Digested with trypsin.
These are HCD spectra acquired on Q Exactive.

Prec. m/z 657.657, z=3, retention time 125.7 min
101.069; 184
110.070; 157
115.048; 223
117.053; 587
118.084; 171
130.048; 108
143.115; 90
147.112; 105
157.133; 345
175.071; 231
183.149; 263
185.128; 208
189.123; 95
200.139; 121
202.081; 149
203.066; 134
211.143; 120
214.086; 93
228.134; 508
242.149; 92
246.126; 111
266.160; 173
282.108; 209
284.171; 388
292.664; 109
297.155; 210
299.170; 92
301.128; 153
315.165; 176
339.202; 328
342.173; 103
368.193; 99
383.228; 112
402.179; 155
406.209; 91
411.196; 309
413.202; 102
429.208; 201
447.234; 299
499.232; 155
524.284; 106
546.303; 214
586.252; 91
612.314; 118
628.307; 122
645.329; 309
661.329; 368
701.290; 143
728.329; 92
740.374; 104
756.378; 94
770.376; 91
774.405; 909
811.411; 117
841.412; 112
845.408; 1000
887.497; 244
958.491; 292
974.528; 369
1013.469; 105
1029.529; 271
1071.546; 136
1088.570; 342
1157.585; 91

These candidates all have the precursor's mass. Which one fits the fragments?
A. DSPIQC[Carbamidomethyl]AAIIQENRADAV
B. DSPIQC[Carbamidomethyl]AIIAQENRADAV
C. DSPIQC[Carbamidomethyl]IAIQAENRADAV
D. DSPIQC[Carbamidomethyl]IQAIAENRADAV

DSPIQC[Carbamidomethyl]IQAIAENRADAV, listed as D.

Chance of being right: 99%
Ion assignments: 101.07 [imm(Q)] | 118.08 [y1] | 175.07 [a2] | 189.12 [y2] | 203.07 [b2] | 282.11 [b3-18] | 339.20 [internal PIQ] | 402.18 [internal IQC[Carbamidomethyl]] | 413.20 [b4] | 499.23 [internal PIQC[Carbamidomethyl]] | 612.31 [internal PIQC[Carbamidomethyl]I] | 628.31 [y6-17] | 645.33 [y6] | 701.29 [b6] | 740.37 [internal PIQC[Carbamidomethyl]IQ] | 845.41 [y8] | 958.49 [y9] | 1013.47 [b9] | 1029.53 [y10] | 1157.59 [y11]